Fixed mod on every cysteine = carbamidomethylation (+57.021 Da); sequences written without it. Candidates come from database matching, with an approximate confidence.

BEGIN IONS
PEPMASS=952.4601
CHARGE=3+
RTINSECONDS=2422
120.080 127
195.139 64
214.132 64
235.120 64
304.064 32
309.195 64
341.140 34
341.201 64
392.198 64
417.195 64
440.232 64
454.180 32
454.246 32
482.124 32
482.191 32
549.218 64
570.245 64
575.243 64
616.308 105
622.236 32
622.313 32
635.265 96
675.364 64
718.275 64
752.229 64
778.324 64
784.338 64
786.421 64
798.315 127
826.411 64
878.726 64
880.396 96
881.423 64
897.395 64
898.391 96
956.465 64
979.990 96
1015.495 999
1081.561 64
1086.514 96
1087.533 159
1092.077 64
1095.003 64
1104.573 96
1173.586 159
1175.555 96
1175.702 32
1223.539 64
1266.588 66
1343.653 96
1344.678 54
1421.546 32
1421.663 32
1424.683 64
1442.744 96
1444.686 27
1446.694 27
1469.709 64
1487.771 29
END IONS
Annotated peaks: 1015.50 = y9, 1173.59 = y11, 120.08 = imm. F, 979.99 = y20 2+, 1086.51 = y10, 1175.56 = y23 2+, 1343.65 = y13, 1442.74 = y14, 1266.59 = b12, 897.40 = b7
Match: YVDQDYLPGSGAFVGLSAPGEVGSWQR (prob. 0.90)
Formula: C129H187N33O41
Calculated mass: 2854.3562 Da
Error: +0.8 ppm
Share of listed intensity explained: 39%
Cleavages seen: 8 of 26
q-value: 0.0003
Organism: Cucumis melo
Precursor neutral mass: 2854.358 Da
Residues the ladder does not order: Y1-Q4, D5-L7, P8-A12, G15-L16, P19-R27

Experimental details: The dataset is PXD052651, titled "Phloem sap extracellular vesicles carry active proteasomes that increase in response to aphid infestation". The sample was prepared from Cucumis melo var. momordica. The sample: material: phloem sap extracellular vesicles. Enzymatic digestion was performed using trypsin. Instrument used: TripleTOF 5600.